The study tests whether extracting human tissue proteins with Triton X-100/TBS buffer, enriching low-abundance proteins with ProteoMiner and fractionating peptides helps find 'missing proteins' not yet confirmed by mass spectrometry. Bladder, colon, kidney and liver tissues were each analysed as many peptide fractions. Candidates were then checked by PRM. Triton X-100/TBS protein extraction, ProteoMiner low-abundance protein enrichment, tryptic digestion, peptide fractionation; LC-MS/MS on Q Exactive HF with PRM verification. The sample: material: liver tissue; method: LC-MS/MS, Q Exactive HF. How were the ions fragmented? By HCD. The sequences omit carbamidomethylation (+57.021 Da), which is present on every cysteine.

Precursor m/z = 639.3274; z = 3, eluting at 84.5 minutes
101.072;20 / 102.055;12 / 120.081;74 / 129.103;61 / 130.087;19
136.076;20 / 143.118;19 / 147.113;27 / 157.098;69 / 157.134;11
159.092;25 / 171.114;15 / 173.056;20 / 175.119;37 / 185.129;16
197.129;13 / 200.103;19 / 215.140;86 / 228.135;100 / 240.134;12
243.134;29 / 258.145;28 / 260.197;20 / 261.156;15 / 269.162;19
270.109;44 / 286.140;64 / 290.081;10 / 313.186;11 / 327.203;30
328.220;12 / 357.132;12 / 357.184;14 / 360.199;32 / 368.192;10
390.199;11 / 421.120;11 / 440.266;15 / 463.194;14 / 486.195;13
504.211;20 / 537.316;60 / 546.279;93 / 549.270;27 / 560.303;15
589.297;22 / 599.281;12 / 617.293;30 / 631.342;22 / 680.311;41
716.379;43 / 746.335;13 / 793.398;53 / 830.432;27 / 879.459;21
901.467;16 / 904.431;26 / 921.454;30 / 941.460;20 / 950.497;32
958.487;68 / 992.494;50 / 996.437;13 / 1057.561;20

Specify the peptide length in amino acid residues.
A total of 18 residues.

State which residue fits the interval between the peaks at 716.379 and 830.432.
A difference of 114.053 is observed; it matches asparagine (N), residue mass 114.043.

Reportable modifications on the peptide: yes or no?
No, none to report.

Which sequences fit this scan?
LEPGDSFLVGANGIWGQR (0.99)

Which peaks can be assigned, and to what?
imm Q = 101.072 | imm E = 102.055 | imm F = 120.081 | imm W = 159.092 | y1 = 175.119 | a2 = 215.140 | int. VGA = 228.135 | b2 = 243.134 | int. PGD = 270.109 | y3 = 360.199 | int. PGDSF = 504.211 | y4 = 546.279 | int. PGDSFL = 617.293 | y6 = 716.379 | b7 = 746.335 | y7 = 830.432 | y8 = 901.467 | y9-NH3 = 941.460 | b9 = 958.487 | y10 = 1057.561

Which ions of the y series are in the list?
y1, y3, y4, y6, y7, y8 and y10.

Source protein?
Alanine--glyoxylate aminotransferase (AGXT, P21549), residues 94 to 111.